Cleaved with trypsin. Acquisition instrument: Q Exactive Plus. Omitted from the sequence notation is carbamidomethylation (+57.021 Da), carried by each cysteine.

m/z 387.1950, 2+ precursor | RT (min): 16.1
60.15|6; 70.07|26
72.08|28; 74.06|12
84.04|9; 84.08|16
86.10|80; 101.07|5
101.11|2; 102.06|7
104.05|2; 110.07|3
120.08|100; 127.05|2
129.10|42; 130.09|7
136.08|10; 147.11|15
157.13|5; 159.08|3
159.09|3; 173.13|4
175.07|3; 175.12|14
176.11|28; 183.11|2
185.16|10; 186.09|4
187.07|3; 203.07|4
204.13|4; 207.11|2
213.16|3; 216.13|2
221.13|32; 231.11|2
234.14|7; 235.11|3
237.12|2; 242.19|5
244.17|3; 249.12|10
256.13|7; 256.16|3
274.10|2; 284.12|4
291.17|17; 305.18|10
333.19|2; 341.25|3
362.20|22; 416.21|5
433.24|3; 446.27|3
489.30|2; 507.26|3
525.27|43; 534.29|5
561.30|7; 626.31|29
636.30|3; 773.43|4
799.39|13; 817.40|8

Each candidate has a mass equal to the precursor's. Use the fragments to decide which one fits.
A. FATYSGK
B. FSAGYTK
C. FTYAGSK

C: FTYAGSK.

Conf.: firm, 99%
Peaks accounted for:
74.06 Imm-T
84.08 Imm-K-NH3
101.11 Imm-K
120.08 Imm-F
129.10 y1-H2O+
130.09 y1-NH3+
136.08 Imm-Y
147.11 y1+
207.11 internal-YA-CO
216.13 y2-H2O+
221.13 a2+
231.11 b2-H2O+
234.14 y2+
235.11 internal-YA
249.12 b2+
291.17 y3+
362.20 y4+
507.26 y5-H2O+
525.27 y5+
626.31 y6+